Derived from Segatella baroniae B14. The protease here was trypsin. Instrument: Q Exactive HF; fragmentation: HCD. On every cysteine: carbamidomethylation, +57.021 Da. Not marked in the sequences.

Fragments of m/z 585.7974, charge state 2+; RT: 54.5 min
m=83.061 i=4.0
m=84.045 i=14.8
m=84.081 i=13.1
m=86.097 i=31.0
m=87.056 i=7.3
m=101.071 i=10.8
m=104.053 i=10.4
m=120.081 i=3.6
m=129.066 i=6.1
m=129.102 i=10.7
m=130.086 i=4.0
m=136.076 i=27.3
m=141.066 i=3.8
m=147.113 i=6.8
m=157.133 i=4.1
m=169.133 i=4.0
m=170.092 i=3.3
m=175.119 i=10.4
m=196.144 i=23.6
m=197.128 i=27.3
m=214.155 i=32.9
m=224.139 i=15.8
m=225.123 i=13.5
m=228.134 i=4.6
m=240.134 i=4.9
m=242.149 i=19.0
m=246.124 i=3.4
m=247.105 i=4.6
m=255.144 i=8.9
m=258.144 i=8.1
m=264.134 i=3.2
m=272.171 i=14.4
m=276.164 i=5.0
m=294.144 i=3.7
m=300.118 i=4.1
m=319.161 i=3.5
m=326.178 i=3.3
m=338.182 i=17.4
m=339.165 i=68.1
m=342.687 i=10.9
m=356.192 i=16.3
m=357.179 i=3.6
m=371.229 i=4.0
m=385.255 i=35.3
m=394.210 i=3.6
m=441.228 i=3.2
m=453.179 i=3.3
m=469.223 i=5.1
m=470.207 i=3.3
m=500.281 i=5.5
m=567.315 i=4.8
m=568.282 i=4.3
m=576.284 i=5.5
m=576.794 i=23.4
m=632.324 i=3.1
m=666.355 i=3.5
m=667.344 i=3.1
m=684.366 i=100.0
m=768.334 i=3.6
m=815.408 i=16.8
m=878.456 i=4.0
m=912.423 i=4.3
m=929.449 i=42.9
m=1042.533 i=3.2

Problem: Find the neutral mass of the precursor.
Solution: Multiplying (m/z − 1.00728) by 2 gives a neutral mass of 1169.580 Da.

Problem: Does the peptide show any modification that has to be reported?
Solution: No.

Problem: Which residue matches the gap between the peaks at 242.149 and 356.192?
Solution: The interval measures 114.043 and matches asparagine (N), residue mass 114.043.

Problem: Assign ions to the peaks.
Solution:
ion	m/z
y6	684.366
b3-NH3	339.165
y8	929.449
y3	385.255
a2	214.155
imm L/I	86.097
parent-H2O++	576.794
b2	242.149
b3-H2O	338.182
y7	815.408
b3	356.192
b2-H2O	224.139
imm Q-NH3	84.045
y2	272.171
b2-NH3	225.123
y6++	342.687
a1	101.071
y1	175.119
imm M	104.053
y2-NH3	255.144
imm N	87.056
y4	500.281
b4-H2O	469.223
int(LN)	228.134
y8-NH3	912.423
int(PSD)	300.118
b7-H2O	768.334
y6-H2O	666.355
b4-NH3	470.207
y9	1042.533
y6-NH3	667.344

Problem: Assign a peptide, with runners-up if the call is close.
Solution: QLNMPSDLPR (0.99)

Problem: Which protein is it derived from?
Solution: YARHG domain-containing protein (PBR_0857, D8E0N2), residues 707 to 716.

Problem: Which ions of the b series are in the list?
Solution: b2 and b3.

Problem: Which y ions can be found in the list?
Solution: y1, y2, y3, y4, y6, y7, y8 and y9.